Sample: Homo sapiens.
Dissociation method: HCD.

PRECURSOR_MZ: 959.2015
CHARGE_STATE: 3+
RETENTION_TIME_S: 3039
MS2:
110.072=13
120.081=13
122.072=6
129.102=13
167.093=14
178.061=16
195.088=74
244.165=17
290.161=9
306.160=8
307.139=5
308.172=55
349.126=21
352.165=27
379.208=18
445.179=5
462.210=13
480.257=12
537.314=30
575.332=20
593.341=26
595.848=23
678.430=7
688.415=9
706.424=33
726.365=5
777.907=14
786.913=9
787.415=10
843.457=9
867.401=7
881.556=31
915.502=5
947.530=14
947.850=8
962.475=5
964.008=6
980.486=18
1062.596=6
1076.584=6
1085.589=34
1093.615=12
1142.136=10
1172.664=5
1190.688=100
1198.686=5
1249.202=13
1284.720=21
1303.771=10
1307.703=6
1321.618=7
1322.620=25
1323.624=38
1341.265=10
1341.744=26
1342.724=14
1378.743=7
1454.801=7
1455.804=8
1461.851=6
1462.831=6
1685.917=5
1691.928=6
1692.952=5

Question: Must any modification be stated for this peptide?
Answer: None.

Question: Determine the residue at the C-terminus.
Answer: Residue: lysine (K).

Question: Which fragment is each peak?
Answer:
y11: 1190.688
b2: 195.088
b3: 308.172
y20²⁺: 1085.589
b7: 706.424
y8: 881.556
b6: 593.341
y11²⁺: 595.848
y24²⁺: 1284.720
b6-H2O: 575.332
b4: 379.208
y2: 244.165
a2: 167.093
b15-H2O²⁺: 777.907
y1-H2O: 129.102
y23²⁺: 1249.202
H immonium: 110.072
b5: 480.257
b15²⁺+i: 787.415
y21²⁺: 1142.136
y25²⁺: 1341.265
y12: 1303.771
b15²⁺: 786.913
b16²⁺: 843.457
b7-H2O: 688.415
b3-H2O: 290.161
a7: 678.430
b25-H2O²⁺: 1307.703
y16: 1691.928
y20-H2O²⁺: 1076.584
y14: 1461.851
b16: 1685.917

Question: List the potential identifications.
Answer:
1. GHLATLLPMLHTESALPPDGRPTLLPK (0.99)

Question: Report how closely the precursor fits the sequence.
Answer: Using the theoretical m/z of 959.2003, one obtains an error of +1.3 ppm.